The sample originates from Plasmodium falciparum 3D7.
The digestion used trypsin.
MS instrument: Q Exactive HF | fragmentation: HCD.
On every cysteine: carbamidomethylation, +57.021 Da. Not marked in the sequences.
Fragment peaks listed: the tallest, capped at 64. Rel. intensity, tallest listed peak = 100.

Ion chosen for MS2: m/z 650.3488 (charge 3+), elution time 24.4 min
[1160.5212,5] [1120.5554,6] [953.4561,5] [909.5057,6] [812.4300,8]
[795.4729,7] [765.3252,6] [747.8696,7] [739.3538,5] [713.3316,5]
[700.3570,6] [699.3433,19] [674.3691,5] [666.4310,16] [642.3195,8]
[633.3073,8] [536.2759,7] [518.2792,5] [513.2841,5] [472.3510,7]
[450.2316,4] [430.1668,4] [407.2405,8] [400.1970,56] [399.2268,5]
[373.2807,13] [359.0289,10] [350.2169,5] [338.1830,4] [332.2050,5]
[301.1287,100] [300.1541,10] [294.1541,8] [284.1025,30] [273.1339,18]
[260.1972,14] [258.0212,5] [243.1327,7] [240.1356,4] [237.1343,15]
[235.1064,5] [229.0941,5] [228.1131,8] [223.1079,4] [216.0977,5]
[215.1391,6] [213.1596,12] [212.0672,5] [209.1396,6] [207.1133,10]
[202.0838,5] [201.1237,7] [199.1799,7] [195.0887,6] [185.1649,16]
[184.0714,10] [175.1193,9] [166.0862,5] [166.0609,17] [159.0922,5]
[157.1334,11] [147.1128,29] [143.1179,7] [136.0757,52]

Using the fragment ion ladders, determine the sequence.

The precursor has m/z 650.3488 and charge 3+, which gives a neutral mass of 1948.025 Da.

y ions in order from the C-terminus, measured from water plus a proton (19.018):
y1 147.1128: +128.0950 = K
y2 260.1972: +113.0844 = L/I
y3 373.2807: +113.0835 = L/I
y4 472.3510: +99.0703 = V
y6 666.4310: +194.0800 = a mass that would fit G + H
y7 795.4729: +129.0419 = E
y8 909.5057: +114.0328 = N
Step from the last y ion to MH+: 1039.53 = residues left unassigned

From a start of one proton (1.007), the b ions read from the N-terminal end:
b2 301.1287: +300.1214 = a mass that would fit H + Y, or N + W
b3 400.1970: +99.0683 = V
b4 513.2841: +113.0871 = L/I
b5 642.3195: +129.0354 = E
b6 699.3433: +57.0238 = G
b7 812.4300: +113.0867 = L/I

The complement of y 909.5057 lies 228.10 from b 812.4300: a mass that would fit D + L/I, or E + V, or M + P, or N + N

Result: [300.1214]VLEGL[228.10]NE[194.0800]VLLK, incomplete where a mass is shown. Mass does not tell L from I, so L stands for either.

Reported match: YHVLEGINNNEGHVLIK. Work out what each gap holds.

YH weighs 300.122, for the gap of 300.1214.
NN weighs 228.086, for the gap of 228.10.
GH weighs 194.080, for the gap of 194.0800.
The whole peptide comes to 1948.017 Da, against 1948.025 measured.

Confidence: very strong
Fragment annotation: Imm-Y = 136.08, y1 = 147.11, int VL-CO = 185.16, int GH = 195.09, int HV-CO = 209.14, int VL = 213.16, int LE-CO = 215.14, int NN = 229.09, int HV = 237.13, int LE = 243.13, y2 = 260.20, a2 = 273.13, int GHV = 294.15, int LEG = 300.15, b2 = 301.13, int HVL = 350.22, y3 = 373.28, int VLEG = 399.23, b3 = 400.20, int GHVL = 407.24, y4 = 472.35, b4 = 513.28, b11-H2O(2+) = 633.31, b5 = 642.32, y6 = 666.43, b6 = 699.34, b13(2+) = 739.35, y7 = 795.47, b7 = 812.43, y8 = 909.51